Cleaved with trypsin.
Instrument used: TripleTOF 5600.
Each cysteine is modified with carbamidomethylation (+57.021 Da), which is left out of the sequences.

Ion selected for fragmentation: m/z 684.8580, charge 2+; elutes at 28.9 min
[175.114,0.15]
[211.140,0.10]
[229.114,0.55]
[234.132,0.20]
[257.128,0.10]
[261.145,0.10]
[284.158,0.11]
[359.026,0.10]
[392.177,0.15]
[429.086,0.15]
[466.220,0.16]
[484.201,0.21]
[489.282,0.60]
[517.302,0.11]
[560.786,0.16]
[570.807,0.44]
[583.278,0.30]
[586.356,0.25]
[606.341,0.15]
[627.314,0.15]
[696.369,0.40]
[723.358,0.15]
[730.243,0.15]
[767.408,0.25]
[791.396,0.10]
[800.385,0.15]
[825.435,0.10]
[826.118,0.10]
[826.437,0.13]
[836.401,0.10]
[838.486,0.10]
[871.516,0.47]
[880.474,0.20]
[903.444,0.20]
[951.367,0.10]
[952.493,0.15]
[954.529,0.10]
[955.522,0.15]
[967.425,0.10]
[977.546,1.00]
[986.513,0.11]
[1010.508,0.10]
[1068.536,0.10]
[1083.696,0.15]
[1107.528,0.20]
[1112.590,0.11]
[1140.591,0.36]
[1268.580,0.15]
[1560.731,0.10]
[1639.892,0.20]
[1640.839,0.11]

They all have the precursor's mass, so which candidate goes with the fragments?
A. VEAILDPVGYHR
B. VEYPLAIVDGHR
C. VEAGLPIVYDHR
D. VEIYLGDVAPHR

VEYPLAIVDGHR, candidate B. b and y ions matched to peaks: 4 for A, 11 for B, 4 for C and 4 for D.

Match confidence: probable
Ion assignments:
ion	m/z
y9	977.546
y9^2+	489.282
b2	229.114
y10^2+	570.807
y6	696.369
y10	1140.591
y5	583.278
y7	767.408
y4	484.201
y8	880.474
y4-18	466.220
b3	392.177
y1	175.114
int(PL)	211.140